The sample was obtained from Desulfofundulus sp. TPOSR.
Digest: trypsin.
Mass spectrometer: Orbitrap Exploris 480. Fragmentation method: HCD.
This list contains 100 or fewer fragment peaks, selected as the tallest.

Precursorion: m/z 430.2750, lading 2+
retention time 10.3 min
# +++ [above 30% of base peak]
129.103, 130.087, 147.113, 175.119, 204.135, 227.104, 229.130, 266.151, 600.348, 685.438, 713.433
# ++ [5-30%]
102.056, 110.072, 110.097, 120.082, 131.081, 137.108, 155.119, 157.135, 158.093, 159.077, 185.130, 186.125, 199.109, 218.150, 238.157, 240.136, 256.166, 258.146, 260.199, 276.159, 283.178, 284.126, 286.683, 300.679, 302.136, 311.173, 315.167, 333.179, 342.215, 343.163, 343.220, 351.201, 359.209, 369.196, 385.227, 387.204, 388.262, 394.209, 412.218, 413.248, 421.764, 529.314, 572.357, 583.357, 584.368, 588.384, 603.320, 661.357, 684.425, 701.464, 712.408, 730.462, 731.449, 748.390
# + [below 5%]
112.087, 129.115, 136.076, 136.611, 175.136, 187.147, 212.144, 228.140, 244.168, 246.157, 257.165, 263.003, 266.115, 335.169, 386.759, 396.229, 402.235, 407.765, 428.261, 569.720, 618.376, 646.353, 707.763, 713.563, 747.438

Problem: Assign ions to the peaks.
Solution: 112.087 immonium R-NH3, 129.103 y1-H2O+, 129.115 immonium R, 130.087 y1-NH3+, 131.081 a2+, 147.113 y1+, 159.077 b2+, 244.168 a3+, 260.199 y2+, 300.679 b6++, 386.759 y7++, 421.764 precursor-NH3++, 428.261 b4+, 529.314 b5+, 572.357 a6+, 588.384 y5+, 600.348 b6+, 685.438 a7+, 701.464 y6+, 713.433 b7+

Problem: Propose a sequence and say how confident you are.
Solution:
1. SALRTAIK 0.99

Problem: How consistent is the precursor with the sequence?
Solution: Expected m/z 430.2716; deviation +7.8 ppm.

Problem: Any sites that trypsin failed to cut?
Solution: 1 missed: after R4.